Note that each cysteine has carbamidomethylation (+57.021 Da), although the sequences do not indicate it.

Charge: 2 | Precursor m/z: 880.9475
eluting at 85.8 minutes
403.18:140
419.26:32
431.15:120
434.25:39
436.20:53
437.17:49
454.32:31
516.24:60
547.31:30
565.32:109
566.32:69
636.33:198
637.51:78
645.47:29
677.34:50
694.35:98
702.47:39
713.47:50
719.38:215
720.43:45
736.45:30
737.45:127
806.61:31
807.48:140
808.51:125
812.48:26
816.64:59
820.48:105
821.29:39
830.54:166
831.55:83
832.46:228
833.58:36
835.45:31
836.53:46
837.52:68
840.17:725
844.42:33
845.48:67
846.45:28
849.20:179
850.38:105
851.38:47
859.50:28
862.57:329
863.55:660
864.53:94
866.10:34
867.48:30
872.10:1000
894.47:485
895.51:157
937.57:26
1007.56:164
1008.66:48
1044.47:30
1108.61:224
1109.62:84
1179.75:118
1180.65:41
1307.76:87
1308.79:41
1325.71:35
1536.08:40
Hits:
* QPLDQATISLQM(+15.99)GTNK: 0.99
Modified residues: oxidation on M12 | Calculated monoisotopic mass: 1759.8774 Da | Error: +1.7 ppm | Matched intensity: 46% | Cleavages seen: 9 of 15 | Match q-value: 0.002 | Precursor neutral mass: 1759.880 Da | Termini: one end was not made by the enzyme | Order not fixed by the main ion series: Q1-D4, G13-K16
Peak annotations:
403.18:140 = unknown
419.26:32 = y4
431.15:120 = unknown
434.25:39 = unknown
436.20:53 = b4-H2O
437.17:49 = unknown
454.32:31 = b4
516.24:60 = unknown
547.31:30 = unknown
565.32:109 = b5-NH3
566.32:69 = y5
636.33:198 = b6-NH3
637.51:78 = b6-NH3+i
645.47:29 = unknown
677.34:50 = y6-NH3
694.35:98 = y6
702.47:39 = unknown
713.47:50 = unknown
719.38:215 = unknown
720.43:45 = unknown
736.45:30 = b7-H2O
737.45:127 = b7-NH3
806.61:31 = unknown
807.48:140 = y7
808.51:125 = unknown
812.48:26 = unknown
816.64:59 = unknown
820.48:105 = unknown
821.29:39 = unknown
830.54:166 = unknown
831.55:83 = unknown
832.46:228 = unknown
833.58:36 = unknown
835.45:31 = unknown
836.53:46 = unknown
837.52:68 = unknown
840.17:725 = unknown
844.42:33 = unknown
845.48:67 = unknown
846.45:28 = unknown
849.20:179 = unknown
850.38:105 = unknown
851.38:47 = unknown
859.50:28 = unknown
862.57:329 = unknown
863.55:660 = unknown
864.53:94 = unknown
866.10:34 = unknown
867.48:30 = b8
872.10:1000 = prec-H2O(2+)
894.47:485 = y8
895.51:157 = y8+i
937.57:26 = b9-NH3
1007.56:164 = y9
1008.66:48 = y9+i
1044.47:30 = unknown
1108.61:224 = y10
1109.62:84 = y10+i
1179.75:118 = y11
1180.65:41 = y11+i
1307.76:87 = y12
1308.79:41 = y12+i
1325.71:35 = b12-NH3
1536.08:40 = unknown

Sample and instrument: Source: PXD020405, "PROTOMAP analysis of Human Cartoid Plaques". Origin (species): Homo sapiens. Conditions of this sample: material: carotid atherosclerotic plaque tissue; clinical group: carotid atherosclerosis; method: SDS-PAGE in-gel tryptic digest, label-free LC-MS/MS; fraction: gel band 16. Protein digestion was performed with trypsin. The technique used to fragment the peptides was CID. MS2 resolution: low (0.5 m/z tolerance).